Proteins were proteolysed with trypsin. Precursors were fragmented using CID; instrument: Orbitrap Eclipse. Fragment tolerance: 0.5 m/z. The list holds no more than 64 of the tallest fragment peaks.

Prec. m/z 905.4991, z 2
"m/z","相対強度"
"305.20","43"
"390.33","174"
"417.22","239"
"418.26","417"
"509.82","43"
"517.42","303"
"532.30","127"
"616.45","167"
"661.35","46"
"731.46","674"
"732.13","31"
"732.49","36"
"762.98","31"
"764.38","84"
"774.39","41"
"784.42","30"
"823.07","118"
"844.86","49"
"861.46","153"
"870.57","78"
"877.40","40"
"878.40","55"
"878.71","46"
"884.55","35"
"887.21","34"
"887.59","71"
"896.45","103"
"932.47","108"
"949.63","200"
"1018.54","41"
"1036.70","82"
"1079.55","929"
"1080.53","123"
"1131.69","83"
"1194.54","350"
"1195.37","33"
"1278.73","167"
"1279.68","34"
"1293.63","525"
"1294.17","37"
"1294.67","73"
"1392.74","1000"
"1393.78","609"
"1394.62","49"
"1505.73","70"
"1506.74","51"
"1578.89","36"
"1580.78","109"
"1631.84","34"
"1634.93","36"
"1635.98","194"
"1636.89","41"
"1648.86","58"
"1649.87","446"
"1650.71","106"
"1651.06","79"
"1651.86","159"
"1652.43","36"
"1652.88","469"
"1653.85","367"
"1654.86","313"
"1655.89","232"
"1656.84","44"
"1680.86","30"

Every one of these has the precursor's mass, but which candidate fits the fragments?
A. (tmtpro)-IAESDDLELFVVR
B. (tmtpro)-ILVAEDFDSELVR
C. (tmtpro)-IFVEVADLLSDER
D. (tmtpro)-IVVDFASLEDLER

Answer: D

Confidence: 0.99
Annotated peaks:
- y3, 417.22
- y4, 532.30
- y5, 661.35
- y6, 774.39
- y7, 861.46
- y8, 932.47
- y9, 1079.55
- y10, 1194.54
- y11, 1293.63
- y12, 1392.74
- b1, 418.26
- b2, 517.42
- b3, 616.45
- b4, 731.46
- b5, 878.40
- b6, 949.63
- b7, 1036.70
- b9, 1278.73
- b12, 1635.98
- b7-H2O, 1018.54
- b8-H2O, 1131.69
- a1, 390.33
- precursor-H2O²⁺, 896.45
- y9 isotope, 1080.53
- y10 isotope, 1195.37
- b9 isotope, 1279.68
- b12 isotope, 1636.89